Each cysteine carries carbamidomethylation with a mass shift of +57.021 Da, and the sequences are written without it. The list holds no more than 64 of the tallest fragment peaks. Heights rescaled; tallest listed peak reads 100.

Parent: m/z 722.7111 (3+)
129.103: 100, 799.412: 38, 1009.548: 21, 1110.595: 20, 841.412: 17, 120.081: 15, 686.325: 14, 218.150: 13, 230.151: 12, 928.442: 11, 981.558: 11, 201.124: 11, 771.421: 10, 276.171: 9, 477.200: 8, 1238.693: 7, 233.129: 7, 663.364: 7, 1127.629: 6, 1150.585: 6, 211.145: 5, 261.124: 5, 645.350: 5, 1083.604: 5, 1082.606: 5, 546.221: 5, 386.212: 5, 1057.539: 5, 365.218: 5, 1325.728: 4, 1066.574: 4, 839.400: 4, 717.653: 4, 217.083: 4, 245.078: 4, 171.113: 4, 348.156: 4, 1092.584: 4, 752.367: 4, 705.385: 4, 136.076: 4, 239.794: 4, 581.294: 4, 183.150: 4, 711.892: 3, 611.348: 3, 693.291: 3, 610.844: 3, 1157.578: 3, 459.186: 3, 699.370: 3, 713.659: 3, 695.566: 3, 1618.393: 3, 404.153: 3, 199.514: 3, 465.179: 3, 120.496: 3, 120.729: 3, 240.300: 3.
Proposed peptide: DLWRDIPLTKSPYSEFKA
Estimated confidence: confident, 99%
Calculated mass: 2165.1157 Da | Backbone bonds with an ion: 10 of 17 | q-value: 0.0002 | Species: Trichoplusia ni | Precursor neutral mass: 2165.111 Da
Fragment matches:
* 120.081 = imm. F
* 136.076 = imm. Y
* 183.150 = internal IP-CO
* 201.124 = a(2)
* 211.145 = internal IP
* 217.083 = internal SE
* 218.150 = y(2)
* 230.151 = internal TK
* 233.129 = internal PY-CO
* 261.124 = internal PY
* 276.171 = internal FK
* 348.156 = internal SPY
* 365.218 = y(3)
* 477.200 = internal PYSE
* 581.294 = y(5)
* 610.844 = b(10)-H2O++
* 611.348 = b(10)-H2O++ isotope
* 663.364 = b(11)++
* 686.325 = b(5)
* 711.892 = b(12)++
* 752.367 = internal PYSEFK
* 771.421 = a(6)
* 799.412 = b(6)
* 841.412 = y(7)
* 928.442 = y(8)
* 981.558 = a(8)
* 1009.548 = b(8)
* 1082.606 = a(9)
* 1083.604 = a(9) isotope
* 1092.584 = b(9)-H2O
* 1110.595 = b(9)
* 1157.578 = y(10)
* 1238.693 = b(10)
* 1325.728 = b(11)

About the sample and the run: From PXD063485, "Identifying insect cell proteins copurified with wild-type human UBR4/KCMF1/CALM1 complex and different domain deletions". Organism of origin: Trichoplusia ni. The sample: strain: High Five cells; material: purified recombinant human UBR4/KCMF1/CALM1 complex with copurified insect proteins; extract: HisTrap affinity and size-exclusion purification. The digesting enzyme was Asp-N. Instrument: Orbitrap Exploris 480; fragmentation: HCD.